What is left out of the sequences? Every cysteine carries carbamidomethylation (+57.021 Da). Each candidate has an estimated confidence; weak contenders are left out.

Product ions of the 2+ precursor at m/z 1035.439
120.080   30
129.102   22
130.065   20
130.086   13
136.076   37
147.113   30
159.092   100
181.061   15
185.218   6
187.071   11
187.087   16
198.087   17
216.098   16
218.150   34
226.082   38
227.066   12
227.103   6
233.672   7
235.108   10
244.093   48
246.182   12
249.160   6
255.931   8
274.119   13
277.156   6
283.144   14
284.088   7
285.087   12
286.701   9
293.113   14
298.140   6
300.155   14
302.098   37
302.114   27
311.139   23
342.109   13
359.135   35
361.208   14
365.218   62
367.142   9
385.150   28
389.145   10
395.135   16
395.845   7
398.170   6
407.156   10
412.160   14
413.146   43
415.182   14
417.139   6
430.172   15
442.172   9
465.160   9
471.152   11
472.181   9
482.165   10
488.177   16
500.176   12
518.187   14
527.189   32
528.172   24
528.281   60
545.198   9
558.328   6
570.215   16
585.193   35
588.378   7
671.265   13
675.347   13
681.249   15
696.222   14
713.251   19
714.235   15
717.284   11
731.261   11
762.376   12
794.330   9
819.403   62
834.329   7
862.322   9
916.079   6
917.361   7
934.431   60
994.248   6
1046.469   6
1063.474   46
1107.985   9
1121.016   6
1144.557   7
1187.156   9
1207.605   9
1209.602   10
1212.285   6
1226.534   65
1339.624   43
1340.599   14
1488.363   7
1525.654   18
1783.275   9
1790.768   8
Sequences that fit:
* QDWDGELYEN[+0.9840]GSFYFAK (99%)
Modifications: deamidation on N10
Chemical formula: C96H124N20O32
Intensity explained: 71%
Cleavages seen: 14 of 16
Protein's organism: Homo sapiens
Neutral mass: 2068.863 Da
Residues whose order the peaks leave open: Q1-D2, G5-E6
Interpreted peaks: imm W = 159.092, y10 = 1226.534, y3 = 365.218, y7 = 819.403, y4 = 528.281, y8 = 934.431, b2 = 244.093, y9 = 1063.474, b3-NH3 = 413.146, y11 = 1339.624, b2-H2O = 226.082, imm Y = 136.076, int DGE = 302.098, b5-NH3 = 585.193, int WDG = 359.135, y2 = 218.150, b4-H2O = 527.189, imm F = 120.080, y1 = 147.113, int DW = 302.114, b4-NH3 = 528.172, int FY = 311.139, y1-H2O = 129.102, b6-H2O = 713.251, a2 = 216.098, int WDGE = 488.177, b3 = 430.172, b6-NH3 = 714.235, int DGEL = 415.182, int FY-CO = 283.144, b3-H2O = 412.160, int GEL = 300.155, int YE = 293.113, y5 = 675.347, y1-NH3 = 130.086, int DW-CO = 274.119, b2-NH3 = 227.066, y6 = 762.376, b6 = 731.261, int GE = 187.071, int SF = 235.108, int N[+0.9840]GSF = 407.156, b4 = 545.198, int YEN[+0.9840]G = 465.160, int DGE-H2O = 284.088, int LY = 277.156, int LY-CO = 249.160, int DWD = 417.139, int SFY = 398.170

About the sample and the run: The sample was prepared from Homo sapiens. Conditions of this sample: clinical group: histologically normal; time: adult; material: retina; extract: basic reversed-phase peptide fractionation; method: basic reversed-phase fractionation, LTQ Orbitrap Elite; fraction: 06. The digest was prepared with trypsin. Precursors were fragmented using HCD.